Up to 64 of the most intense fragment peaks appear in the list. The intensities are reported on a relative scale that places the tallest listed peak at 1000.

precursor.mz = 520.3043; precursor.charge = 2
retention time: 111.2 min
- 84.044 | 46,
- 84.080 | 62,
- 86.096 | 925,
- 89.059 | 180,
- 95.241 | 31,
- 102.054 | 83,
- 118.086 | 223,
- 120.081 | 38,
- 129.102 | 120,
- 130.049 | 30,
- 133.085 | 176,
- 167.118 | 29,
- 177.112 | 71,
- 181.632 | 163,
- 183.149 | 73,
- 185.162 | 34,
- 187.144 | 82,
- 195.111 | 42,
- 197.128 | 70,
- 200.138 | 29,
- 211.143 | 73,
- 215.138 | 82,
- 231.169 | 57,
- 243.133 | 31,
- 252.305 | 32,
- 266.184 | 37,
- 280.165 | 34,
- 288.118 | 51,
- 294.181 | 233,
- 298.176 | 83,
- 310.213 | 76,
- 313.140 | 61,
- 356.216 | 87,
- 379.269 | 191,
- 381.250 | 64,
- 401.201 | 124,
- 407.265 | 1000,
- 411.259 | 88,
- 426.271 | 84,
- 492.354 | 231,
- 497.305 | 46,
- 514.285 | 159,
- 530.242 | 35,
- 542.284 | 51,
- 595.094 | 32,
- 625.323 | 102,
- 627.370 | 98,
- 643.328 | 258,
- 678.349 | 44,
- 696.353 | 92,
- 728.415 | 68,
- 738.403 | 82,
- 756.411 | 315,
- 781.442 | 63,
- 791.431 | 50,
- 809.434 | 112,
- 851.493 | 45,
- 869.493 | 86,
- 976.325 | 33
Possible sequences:
* LGIEEIPGIV	secure
Chemical formula: C48H82N10O15; Protein match: 12-oxophytodienoate reductase 1 (OPR1, Q8LAH7); Position in protein: 153-162; Protein's organism: Arabidopsis thaliana; Neutral mass: 1038.594 Da; Cleavage: one end was not made by the enzyme
Peak assignments:
- 84.044: imm. E-H2O
- 86.096: imm. L/I
- 102.054: imm. E
- 118.086: y1
- 231.169: y2
- 266.184: b3-H2O
- 381.250: internal IPGI
- 514.285: a5
- 542.284: b5
- 627.370: y6
- 738.403: y7-H2O
- 756.411: y7
- 781.442: a8
- 791.431: b8-H2O
- 809.434: b8
- 851.493: y8-H2O
- 869.493: y8

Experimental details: This sample is of Arabidopsis thaliana origin. Immunoprecipitation of tagged DCS proteins, on-bead Lys-C/trypsin digestion, StageTip cleanup; Easy-nLC 1200 with a 35 cm C18 column, 75 min gradient; Orbitrap Eclipse DDA with HCD fragmentation and ion-trap MS2. Recorded for this sample: genotype: DCS2 overexpression (YFP tag); treatment: immunoprecipitation bait DCS2 (YFP tag). Proteolysis: trypsin. The experiment used HCD for fragmentation.